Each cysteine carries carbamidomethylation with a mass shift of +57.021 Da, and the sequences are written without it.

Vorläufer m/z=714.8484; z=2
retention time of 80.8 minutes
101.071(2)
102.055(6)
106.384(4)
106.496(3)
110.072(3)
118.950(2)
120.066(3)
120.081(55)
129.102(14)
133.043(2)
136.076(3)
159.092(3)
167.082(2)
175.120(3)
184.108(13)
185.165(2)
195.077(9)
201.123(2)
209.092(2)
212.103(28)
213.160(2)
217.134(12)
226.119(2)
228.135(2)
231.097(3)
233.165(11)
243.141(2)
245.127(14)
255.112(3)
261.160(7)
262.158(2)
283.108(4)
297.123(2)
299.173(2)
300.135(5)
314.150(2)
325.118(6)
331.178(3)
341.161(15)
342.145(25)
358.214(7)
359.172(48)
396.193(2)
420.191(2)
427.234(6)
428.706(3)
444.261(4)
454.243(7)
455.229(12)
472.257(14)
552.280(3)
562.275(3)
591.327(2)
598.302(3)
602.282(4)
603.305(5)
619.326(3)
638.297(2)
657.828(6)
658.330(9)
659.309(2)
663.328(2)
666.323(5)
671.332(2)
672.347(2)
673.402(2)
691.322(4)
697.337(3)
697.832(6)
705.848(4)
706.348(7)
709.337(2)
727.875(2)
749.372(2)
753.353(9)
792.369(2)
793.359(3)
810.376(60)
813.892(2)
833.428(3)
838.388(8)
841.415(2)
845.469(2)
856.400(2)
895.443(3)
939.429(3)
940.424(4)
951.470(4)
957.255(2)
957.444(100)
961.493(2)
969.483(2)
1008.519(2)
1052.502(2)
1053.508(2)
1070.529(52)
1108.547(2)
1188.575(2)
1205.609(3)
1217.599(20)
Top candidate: NPFLFGSNRFET, probability 99%
Monoisotopic mass: 1427.6834 Da; Mass error: -0.8 ppm; Explained intensity: 75%; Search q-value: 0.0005; Measured neutral mass: 1427.682 Da; Cleavage: one end was not made by the enzyme
Peak identities: 120.066: y1, 552.280: y4, 666.323: y5, 753.353: y6, 810.376: y7, 957.444: y8, 1070.529: y9, 1217.599: y10, 657.828: y11++, 212.103: b2, 359.172: b3, 472.257: b4, 619.326: b5, 102.055: y1-H2O, 231.097: y2-H2O, 792.369: y7-H2O, 939.429: y8-H2O, 940.424: y8-NH3, 1053.508: y9-NH3, 195.077: b2-NH3, 341.161: b3-H2O, 342.145: b3-NH3, 454.243: b4-H2O, 455.229: b4-NH3, 658.330: b6-H2O, 184.108: a2, 331.178: a3, 444.261: a4, 591.327: a5, 705.848: parent-H2O++, 217.134: internal-PF-CO, 233.165: internal-FL-CO, 245.127: internal-PF, 261.160: internal-FL, 358.214: internal-PFL, 120.081: immonium F

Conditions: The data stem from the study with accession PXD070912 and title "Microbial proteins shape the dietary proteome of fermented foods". Experimental condition: material: tempeh; extract: SDS lysate, S-Trap tryptic peptides. The enzyme used for digestion was trypsin. The peptide ions were fragmented by HCD; the mass spectrometer was Orbitrap Exploris 480.